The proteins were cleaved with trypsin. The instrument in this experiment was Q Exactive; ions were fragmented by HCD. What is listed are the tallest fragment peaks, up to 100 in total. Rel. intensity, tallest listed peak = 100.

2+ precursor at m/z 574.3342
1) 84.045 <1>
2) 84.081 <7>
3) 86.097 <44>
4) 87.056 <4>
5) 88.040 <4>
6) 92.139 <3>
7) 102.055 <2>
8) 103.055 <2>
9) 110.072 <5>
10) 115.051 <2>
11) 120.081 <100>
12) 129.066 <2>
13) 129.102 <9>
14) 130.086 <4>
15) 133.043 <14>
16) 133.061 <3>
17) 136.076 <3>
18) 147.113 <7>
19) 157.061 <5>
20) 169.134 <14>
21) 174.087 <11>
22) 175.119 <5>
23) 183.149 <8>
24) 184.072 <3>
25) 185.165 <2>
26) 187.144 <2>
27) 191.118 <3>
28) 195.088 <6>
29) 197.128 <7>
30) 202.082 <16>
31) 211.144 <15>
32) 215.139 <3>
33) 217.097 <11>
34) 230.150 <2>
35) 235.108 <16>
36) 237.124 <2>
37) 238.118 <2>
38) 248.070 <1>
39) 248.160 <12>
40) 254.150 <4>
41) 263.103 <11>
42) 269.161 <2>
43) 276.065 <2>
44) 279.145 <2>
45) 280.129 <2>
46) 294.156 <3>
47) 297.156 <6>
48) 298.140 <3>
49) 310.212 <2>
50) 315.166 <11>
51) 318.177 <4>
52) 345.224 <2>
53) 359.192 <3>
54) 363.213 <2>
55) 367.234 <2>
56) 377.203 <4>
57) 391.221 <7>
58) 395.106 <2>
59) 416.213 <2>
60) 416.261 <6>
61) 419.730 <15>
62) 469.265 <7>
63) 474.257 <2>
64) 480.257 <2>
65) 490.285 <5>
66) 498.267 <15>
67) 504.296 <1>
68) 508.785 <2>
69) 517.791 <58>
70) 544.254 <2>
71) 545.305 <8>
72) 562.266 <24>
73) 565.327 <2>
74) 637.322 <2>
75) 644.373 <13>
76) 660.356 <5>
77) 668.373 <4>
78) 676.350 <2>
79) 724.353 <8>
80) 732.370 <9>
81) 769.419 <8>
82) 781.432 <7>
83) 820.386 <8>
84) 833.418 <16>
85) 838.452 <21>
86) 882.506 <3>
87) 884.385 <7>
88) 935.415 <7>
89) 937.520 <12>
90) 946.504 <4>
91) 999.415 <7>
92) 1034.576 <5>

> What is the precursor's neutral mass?
1146.654 Da, i.e. (m/z − 1.00728) × 2.

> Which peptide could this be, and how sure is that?
  IPVGHVEAGLR - almost certain, 99%

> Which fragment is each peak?
- y1, 175.119
- y3, 345.224
- y4, 416.261
- y5, 545.305
- y6, 644.373
- y7, 781.432
- y7^2, 391.221
- y8, 838.452
- y8^2, 419.730
- y9, 937.520
- y9^2, 469.265
- y10, 1034.576
- y10^2, 517.791
- b2, 211.144
- b3, 310.212
- b4, 367.234
- b5, 504.296
- y10-H2O^2, 508.785
- a2, 183.149
- parent-H2O^2, 565.327
- PVG internal, 254.150
- VGH internal, 294.156
- immonium E-H2O, 84.045
- immonium L/I, 86.097
- immonium E, 102.055
- immonium H, 110.072
Looks chimeric with: NSLTGLPM[+15.9949]GGGK/2 at m/z 574.29, with y1 147.113, b2 202.082, b3 315.166, y4 318.177, b4 416.213, y6 562.266, y8 732.370, y9 833.418, y10 946.504